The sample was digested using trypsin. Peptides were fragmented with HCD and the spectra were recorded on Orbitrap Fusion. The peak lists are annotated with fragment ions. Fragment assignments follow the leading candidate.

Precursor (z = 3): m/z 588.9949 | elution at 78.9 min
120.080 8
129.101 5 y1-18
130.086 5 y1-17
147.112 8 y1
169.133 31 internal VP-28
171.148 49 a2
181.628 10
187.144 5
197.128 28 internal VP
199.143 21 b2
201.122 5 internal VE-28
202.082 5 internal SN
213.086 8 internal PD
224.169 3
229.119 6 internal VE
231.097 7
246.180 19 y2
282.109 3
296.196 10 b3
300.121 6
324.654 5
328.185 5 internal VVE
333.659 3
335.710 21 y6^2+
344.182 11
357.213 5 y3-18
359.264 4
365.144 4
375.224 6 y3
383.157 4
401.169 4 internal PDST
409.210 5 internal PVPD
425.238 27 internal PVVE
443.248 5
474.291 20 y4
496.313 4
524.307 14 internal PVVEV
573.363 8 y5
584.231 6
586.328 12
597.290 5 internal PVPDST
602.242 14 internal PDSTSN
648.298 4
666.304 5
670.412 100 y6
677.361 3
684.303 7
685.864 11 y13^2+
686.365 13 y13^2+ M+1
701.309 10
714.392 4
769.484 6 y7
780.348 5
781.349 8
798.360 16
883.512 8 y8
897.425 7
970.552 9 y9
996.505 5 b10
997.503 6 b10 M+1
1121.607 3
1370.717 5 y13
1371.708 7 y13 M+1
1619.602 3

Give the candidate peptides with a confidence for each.
VVPVPDSTSNVPVVEVK - very strong

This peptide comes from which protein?
Protein TIC 62, chloroplastic (TIC62, Q8H0U5), residues 419 to 435 (shared; other genes: 4).

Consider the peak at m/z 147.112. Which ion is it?
The identity of the m/z 147.112 peak is y1: the last residue (K), charge 1+.

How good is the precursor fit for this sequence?
Error -2.3 ppm vs. calculated m/z 588.9962.

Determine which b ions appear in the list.
b2, b3 and b10.